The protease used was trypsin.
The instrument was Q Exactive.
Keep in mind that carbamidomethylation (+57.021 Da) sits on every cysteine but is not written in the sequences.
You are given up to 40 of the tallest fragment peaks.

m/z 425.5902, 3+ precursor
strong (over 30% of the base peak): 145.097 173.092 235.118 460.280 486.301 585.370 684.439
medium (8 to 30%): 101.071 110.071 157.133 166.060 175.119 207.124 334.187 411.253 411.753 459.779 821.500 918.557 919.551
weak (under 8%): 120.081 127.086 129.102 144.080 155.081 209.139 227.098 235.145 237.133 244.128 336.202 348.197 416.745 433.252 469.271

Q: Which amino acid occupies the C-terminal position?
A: Arginine, i.e. R.

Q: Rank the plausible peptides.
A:
  TAAIPHVVPTLR	99%

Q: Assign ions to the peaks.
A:
imm H	110.07
a2	145.10
b2-H2O	155.08
b2	173.09
y1	175.12
internal-PH-CO	207.12
internal-HV-CO	209.14
internal-PH	235.12
y4-NH3^2	235.15
internal-HV	237.13
b3	244.13
internal-PHV	334.19
internal-HVV	336.20
y7^2	411.25
internal-PHVV	433.25
y8^2	459.78
y4-NH3	469.27
y4	486.30
y5	585.37
y6	684.44
y7	821.50
y8	918.56